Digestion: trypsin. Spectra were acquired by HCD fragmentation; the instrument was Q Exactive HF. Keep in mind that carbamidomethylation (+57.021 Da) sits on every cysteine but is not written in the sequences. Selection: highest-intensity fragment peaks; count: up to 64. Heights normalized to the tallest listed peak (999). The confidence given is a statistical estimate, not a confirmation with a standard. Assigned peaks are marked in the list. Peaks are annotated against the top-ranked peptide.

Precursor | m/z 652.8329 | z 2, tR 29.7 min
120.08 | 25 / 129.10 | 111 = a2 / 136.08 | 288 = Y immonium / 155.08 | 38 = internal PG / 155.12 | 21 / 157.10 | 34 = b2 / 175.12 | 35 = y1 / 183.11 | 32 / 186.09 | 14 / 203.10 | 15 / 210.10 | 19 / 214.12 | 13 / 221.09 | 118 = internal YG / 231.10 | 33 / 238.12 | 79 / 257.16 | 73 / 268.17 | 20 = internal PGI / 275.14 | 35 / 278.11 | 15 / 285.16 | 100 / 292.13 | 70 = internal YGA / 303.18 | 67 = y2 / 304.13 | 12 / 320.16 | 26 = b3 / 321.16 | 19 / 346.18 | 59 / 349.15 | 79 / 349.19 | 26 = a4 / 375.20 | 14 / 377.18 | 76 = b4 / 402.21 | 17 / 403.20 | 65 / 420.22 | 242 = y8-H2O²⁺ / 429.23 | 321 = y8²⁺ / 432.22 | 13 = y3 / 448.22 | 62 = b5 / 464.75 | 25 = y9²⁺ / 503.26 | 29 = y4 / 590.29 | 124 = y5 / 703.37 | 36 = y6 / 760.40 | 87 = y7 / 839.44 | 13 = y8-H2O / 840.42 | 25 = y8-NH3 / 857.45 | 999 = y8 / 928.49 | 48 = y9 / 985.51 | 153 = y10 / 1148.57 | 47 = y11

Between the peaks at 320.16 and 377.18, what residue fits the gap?
Gap 57.02: glycine (G), residue mass 57.02.

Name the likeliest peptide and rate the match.
GVYGAPGISAEQR, 99%

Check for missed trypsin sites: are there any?
Missed sites: 0.

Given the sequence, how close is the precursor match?
The calculated m/z comes out at 652.8333, for an error of -0.6 ppm.

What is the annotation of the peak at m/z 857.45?
The peak at m/z 857.45 is assigned to y8, which represents the last 8 residues (PGISAEQR), charge 1+.